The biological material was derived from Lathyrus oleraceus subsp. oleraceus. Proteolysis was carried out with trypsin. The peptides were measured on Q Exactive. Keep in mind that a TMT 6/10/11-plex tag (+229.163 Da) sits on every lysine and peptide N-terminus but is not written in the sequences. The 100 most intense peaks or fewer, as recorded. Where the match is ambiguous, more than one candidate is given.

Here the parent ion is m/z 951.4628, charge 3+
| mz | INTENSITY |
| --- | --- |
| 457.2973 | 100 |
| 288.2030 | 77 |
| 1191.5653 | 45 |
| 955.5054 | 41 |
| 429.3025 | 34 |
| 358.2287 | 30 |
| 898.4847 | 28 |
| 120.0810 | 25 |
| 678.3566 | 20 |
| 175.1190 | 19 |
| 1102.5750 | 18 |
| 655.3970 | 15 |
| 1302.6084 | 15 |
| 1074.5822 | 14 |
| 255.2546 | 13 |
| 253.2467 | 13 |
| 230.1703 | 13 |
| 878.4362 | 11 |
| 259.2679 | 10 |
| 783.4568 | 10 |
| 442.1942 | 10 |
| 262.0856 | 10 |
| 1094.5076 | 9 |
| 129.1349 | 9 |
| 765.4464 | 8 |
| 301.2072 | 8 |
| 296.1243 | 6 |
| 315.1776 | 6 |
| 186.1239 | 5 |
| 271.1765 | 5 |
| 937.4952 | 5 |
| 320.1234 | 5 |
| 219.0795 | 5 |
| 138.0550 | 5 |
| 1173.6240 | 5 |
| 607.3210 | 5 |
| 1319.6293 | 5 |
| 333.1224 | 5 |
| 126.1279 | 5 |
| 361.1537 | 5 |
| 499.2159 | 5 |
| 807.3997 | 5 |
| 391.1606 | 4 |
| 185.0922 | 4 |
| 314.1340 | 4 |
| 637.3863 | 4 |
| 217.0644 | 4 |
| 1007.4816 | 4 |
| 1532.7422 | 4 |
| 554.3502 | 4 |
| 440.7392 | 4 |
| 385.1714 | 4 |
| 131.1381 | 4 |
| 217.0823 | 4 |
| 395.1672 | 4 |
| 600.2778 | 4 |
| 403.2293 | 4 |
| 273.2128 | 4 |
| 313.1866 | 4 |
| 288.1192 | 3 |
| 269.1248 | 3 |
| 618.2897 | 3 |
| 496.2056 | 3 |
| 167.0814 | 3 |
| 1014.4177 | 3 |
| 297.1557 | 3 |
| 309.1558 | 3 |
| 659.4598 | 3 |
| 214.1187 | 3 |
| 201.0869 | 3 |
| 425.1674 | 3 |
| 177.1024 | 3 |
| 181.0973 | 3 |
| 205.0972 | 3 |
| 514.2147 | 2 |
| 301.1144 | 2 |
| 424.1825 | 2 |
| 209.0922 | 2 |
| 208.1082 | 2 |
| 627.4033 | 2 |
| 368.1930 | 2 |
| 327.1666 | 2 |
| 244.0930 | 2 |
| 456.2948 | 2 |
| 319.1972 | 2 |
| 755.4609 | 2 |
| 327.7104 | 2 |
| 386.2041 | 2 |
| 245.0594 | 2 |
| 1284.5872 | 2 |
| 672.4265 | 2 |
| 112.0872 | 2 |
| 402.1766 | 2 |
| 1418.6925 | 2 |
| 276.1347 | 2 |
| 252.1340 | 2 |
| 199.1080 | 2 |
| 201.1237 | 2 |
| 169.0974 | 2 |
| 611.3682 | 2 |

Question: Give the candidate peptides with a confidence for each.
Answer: AGVPTQDGFAM(+15.99)NVQPSEAEAGFDLR (99%)

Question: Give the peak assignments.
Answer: immonium R-NH3 112.0872, immonium F 120.0810, reporter ion 126.1279, reporter ion 129.1349, reporter ion 131.1381, PS-H2O internal 167.0814, y1 175.1190, GF-CO internal 177.1024, PT-H2O internal 181.0973, PS internal 185.0922, NV-CO internal 186.1239, PT internal 199.1080, EA internal 201.0869, GF internal 205.0972, NV internal 214.1187, SE internal 217.0823, AM(+15.99) internal 219.0795, intact tag 230.1703, QD internal 244.0930, M(+15.99)N internal 262.0856, y2-NH3 271.1765, a1 273.2128, GFA internal 276.1347, SEA internal 288.1192, y2 288.2030, PSE-H2O internal 296.1243, QDG internal 301.1144, b1 301.2072, PTQ-H2O internal 309.1558, PSE internal 314.1340, DGF internal 320.1234, PTQ internal 327.1666, AM(+15.99)N internal 333.1224, b2 358.2287, M(+15.99)NV internal 361.1537, PSEA internal 385.1714, y3-NH3 386.2041, DGFA internal 391.1606, y3 403.2293, a3 429.3025, PTQD internal 442.1942, b3 457.2973, PTQDG internal 499.2159, PSEAE internal 514.2147, b4 554.3502, y5 607.3210, a5 627.4033, b5-H2O 637.3863, b5 655.3970, y6 678.3566, a6 755.4609, b6-H2O 765.4464, b6 783.4568, y7 807.3997, y8 878.4362, b7 898.4847, b8-H2O 937.4952, b8 955.5054, y9 1007.4816, a9 1074.5822, y10 1094.5076, b9 1102.5750, y11 1191.5653, y12-NH3 1302.6084, y12 1319.6293, y13 1418.6925, y14 1532.7422

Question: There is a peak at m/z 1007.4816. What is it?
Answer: m/z 1007.4816 = y9; the last 9 residues (EAEAGFDLR), charge 1+.

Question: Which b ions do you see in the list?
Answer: b1, b2, b3, b4, b5, b6, b7, b8 and b9.

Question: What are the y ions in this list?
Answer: y1, y2, y3, y5, y6, y7, y8, y9, y10, y11, y12, y13 and y14.

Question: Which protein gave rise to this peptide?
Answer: N-acyl-aliphatic-L-amino acid amidohydrolase (KIW84_022447, A0A9D4YEF2, Pisum sativum), residues 282 to 306.